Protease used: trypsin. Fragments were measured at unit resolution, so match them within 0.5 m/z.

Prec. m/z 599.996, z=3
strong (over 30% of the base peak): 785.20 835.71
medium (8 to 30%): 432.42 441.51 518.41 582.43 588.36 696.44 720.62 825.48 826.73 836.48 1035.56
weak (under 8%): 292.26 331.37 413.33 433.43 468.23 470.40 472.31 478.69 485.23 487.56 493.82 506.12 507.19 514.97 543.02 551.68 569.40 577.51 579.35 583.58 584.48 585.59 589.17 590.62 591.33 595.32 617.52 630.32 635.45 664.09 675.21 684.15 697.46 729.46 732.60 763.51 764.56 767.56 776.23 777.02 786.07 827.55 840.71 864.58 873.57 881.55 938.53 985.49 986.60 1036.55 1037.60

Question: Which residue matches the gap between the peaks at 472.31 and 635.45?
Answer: The distance between the peaks is 163.14, which fits the residue mass of tyrosine (Y), 163.06.

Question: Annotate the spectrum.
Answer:
mz,ion
413.33,y_7^2
432.42,y_4
433.43,y_4 M+1
472.31,b_4
518.41,y_9^2
582.43,y_10^2
595.32,y_5
635.45,b_5
664.09,y_11^2
696.44,y_6
697.46,y_6 M+1
720.62,y_12^2
763.51,b_6
764.56,b_6 M+1
785.20,y_13^2
825.48,y_7
826.73,y_14-H2O^2
835.71,y_14^2
938.53,y_8
1035.56,y_9
1036.55,y_9 M+1

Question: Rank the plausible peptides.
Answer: KTEIYKPLETYTVGR
ID confidence: 99%
Other contenders: -

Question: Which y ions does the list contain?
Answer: y4, y5, y6, y7, y8, y9, y10, y11, y12, y13 and y14.

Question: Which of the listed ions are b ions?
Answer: b4, b5 and b6.